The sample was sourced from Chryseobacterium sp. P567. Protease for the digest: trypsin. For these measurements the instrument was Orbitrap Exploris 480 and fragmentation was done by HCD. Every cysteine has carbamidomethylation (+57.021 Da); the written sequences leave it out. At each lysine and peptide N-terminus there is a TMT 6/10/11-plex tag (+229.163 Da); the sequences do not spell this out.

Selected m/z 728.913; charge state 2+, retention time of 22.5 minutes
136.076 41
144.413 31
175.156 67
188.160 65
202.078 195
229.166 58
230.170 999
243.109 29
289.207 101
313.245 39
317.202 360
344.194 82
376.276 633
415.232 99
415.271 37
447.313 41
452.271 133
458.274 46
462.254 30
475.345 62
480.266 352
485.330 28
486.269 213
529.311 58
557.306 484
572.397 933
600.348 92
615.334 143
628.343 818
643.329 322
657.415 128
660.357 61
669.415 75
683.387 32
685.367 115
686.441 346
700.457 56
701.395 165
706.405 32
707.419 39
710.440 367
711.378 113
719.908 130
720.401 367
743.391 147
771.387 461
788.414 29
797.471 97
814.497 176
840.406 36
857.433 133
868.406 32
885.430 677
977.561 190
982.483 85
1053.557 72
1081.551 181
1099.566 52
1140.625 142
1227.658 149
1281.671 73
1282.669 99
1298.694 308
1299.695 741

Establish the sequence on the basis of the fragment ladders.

From precursor m/z 728.913 and charge 2+, the neutral mass comes to 1455.811 Da.

Reading the y ions from the C-terminus, with water plus a proton (19.018) as the start:
y1 376.276: +357.258 = K(+229.16)
y2 475.345: +99.069 = V
y3 572.397: +97.052 = P
y4 686.441: +114.044 = N
y5 814.497: +128.056 = Q
y6 977.561: +163.064 = Y
y7 1140.625: +163.064 = Y
Delta (MH+ - last y): 316.19 = S with the terminal +229.16

b ladder (N-terminus first), start = proton (1.007):
b1 317.202: +316.195 = S with the terminal +229.16
b2 480.266: +163.064 = Y
b3 643.329: +163.063 = Y
b4 771.387: +128.058 = Q
b5 885.430: +114.043 = N
b6 982.483: +97.053 = P
b7 1081.551: +99.068 = V
What remains between the final b ion and the whole peptide (MH+, less water)? 357.26 = K(+229.16)

The peptide that matches is SYYQNPVK, with a calculated mass of 1455.813 Da.

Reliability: secure
Annotated peaks:
| m/z | ion |
|---|---|
| 136.076 | Imm-Y |
| 230.170 | cleaved tag |
| 243.109 | int. QN |
| 289.207 | a1 |
| 317.202 | b1 |
| 376.276 | y1 |
| 452.271 | a2 |
| 462.254 | b2-H2O |
| 475.345 | y2 |
| 480.266 | b2 |
| 572.397 | y3 |
| 615.334 | a3 |
| 643.329 | b3 |
| 669.415 | y4-NH3 |
| 686.441 | y4 |
| 719.908 | p-H2O^2 |
| 720.401 | p-NH3^2 |
| 743.391 | a4 |
| 771.387 | b4 |
| 797.471 | y5-NH3 |
| 814.497 | y5 |
| 857.433 | a5 |
| 868.406 | b5-NH3 |
| 885.430 | b5 |
| 977.561 | y6 |
| 982.483 | b6 |
| 1053.557 | a7 |
| 1081.551 | b7 |
| 1140.625 | y7 |